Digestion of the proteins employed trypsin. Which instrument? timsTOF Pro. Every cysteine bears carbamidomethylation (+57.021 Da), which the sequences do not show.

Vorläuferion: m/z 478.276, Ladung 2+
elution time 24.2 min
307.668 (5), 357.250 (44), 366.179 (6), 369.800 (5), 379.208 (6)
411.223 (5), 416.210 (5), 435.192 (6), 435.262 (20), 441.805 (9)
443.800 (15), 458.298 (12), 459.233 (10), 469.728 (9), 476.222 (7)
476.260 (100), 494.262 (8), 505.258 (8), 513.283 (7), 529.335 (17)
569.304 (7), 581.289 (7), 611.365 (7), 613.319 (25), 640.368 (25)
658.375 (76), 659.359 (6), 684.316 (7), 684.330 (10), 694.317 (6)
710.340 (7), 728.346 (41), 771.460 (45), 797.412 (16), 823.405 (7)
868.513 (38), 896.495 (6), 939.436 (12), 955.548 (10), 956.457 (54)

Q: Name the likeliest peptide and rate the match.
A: SPIEATPLK
Certainty: confident, 99%
Competing matches: none

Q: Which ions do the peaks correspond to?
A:
* 357.250 = y3
* 411.223 = internal PIEA
* 458.298 = y4
* 529.335 = y5
* 581.289 = b6-H2O
* 640.368 = y6-H2O
* 658.375 = y6
* 771.460 = y7
* 868.513 = y8
* 955.548 = prec
Likely co-fragmented peptide: DLDHPFGR [z=2] - y3 379.208, y4 476.260, y5 613.319, y6 728.346